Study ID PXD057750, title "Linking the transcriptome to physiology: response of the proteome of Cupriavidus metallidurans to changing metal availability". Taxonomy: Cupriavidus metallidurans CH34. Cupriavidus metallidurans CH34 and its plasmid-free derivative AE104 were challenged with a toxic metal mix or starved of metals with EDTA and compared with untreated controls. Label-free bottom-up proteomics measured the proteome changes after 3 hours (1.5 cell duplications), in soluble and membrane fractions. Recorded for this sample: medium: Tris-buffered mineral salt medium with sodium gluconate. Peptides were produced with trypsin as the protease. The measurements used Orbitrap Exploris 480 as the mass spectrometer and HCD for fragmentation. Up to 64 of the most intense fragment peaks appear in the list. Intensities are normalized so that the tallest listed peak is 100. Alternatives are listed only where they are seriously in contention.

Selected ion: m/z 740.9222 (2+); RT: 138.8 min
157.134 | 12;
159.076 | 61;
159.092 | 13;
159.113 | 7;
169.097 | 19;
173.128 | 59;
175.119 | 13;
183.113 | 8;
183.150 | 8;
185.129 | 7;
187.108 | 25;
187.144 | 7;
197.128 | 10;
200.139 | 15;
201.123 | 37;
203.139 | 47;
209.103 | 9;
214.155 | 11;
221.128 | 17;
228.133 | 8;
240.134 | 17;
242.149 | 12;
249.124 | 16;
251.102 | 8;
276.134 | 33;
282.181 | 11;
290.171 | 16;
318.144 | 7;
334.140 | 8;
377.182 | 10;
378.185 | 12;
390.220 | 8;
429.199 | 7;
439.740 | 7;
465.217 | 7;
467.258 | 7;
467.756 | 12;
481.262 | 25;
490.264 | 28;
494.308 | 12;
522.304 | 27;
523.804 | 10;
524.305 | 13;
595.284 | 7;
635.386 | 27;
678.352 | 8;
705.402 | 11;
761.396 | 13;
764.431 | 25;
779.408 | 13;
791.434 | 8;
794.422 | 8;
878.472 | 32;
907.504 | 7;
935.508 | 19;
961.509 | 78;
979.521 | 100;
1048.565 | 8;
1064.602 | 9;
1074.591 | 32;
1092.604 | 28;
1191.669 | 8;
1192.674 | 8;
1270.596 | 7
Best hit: TVLAHLENTIVSAL
Probability correct: 0.90
Other candidates: TVLAHLENTIVSAI - 0.05
I/L variants: identical fragment masses.
Mods: none
Formula: C66H113N17O21
Theoretical neutral mass: 1479.8297 Da
Error: +0.1 ppm
Backbone bonds with an ion: 9 of 13
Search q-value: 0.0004
Neutral mass: 1479.830 Da
Cleavage: one end was not made by the enzyme
Peak identities (top candidate): 979.52 (b9); 961.51 (b9-H2O); 159.08 (int(SA)); 173.13 (a2); 203.14 (y2); 201.12 (b2); 878.47 (b8); 1074.59 (b10-H2O); 490.26 (b9++); 1092.60 (b10); 522.30 (b5); 635.39 (b6); 764.43 (b7); 187.11 (int(VS)); 481.26 (b9-H2O++); 169.10 (int(VS-H2O)); 290.17 (y3); 494.31 (a5); 209.10 (int(AH)); 1064.60 (a10); 183.11 (b2-H2O); 1192.67 (b11 isotope); 1191.67 (b11); 159.11 (int(VS-CO)); 439.74 (b8++); 185.13 (y2-H2O)